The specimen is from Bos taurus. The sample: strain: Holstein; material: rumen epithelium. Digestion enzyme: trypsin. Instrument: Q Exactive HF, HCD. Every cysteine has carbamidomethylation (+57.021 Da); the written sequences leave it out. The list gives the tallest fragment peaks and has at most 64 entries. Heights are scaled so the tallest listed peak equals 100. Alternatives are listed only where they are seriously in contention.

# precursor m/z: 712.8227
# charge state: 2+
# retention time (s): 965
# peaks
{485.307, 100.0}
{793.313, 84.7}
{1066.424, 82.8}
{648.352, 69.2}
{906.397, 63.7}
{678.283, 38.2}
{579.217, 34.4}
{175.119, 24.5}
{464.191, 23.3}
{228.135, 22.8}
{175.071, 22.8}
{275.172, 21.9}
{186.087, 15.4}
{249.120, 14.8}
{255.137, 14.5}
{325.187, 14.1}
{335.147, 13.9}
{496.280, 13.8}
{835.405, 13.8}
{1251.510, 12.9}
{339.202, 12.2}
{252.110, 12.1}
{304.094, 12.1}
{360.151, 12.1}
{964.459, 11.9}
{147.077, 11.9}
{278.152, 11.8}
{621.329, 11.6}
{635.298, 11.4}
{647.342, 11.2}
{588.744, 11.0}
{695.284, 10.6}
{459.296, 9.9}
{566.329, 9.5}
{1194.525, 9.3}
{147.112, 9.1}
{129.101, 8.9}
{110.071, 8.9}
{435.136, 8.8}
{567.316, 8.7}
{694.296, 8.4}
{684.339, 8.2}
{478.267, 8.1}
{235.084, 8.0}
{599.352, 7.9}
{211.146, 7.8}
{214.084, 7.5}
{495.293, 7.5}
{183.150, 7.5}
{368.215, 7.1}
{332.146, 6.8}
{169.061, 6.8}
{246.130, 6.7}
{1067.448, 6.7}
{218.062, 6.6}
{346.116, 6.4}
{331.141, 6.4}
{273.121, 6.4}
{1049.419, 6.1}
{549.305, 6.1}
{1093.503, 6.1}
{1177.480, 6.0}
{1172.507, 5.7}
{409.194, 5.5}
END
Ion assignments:
- y1, 175.119
- y8, 964.459
- y5, 635.298
- b3, 332.146
- y9, 1093.503
Suggested sequence: ETTEESITETER
Probability correct: 90%
Molecular formula: C56H93N15O28; Share of listed intensity explained: 6%; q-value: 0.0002; Source protein: Guanine deaminase (GDA, A0AAA9S969); Taxon: Bos taurus; Stretches of unproven order: E1-T3, E5-I7, T8-E11
Another precursor seems to contribute: SSGQCLDVDECR (2+, m/z 713.29): b2 175.071, y2 335.147, b4 360.151, y3 464.191, y4 579.217, y5 678.283, y6 793.313, y7 906.397, y8 1066.424, y10 1251.510